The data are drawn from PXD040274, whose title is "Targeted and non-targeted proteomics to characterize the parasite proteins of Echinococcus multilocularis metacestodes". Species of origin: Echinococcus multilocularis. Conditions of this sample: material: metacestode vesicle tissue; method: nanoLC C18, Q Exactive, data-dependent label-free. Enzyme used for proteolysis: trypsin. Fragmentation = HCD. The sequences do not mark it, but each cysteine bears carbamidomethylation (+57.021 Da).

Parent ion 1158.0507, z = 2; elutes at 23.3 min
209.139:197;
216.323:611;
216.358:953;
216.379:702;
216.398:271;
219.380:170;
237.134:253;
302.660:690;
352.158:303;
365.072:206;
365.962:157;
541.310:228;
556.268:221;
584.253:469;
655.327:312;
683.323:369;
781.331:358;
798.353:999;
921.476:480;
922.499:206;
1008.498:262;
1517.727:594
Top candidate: NGFQHVDPHFQSPPADASHVK
Match confidence: 0.90
Modifications: none; Molecular formula: C103H147N31O31; Mass error: -0.5 ppm; Matched intensity: 54%; Bonds covered: 6 of 20; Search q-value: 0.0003; From protein: Aconitate hydratase, mitochondrial (EmuJ_000158800, A0A087VZY6); Protein positions: 533-553; Taxon: Echinococcus multilocularis; Order not shown by the fragments: N1-H5, P8-Q11, P13-D16, A17-K21
Interpreted peaks: int(HV-CO) (209.139) | int(HV) (237.134) | int(HVD) (352.158) | y5 (541.310) | b5 (584.253) | a6 (655.327) | b6 (683.323) | b7-NH3 (781.331) | b7 (798.353) | y9 (921.476) | y10 (1008.498) | y14 (1517.727)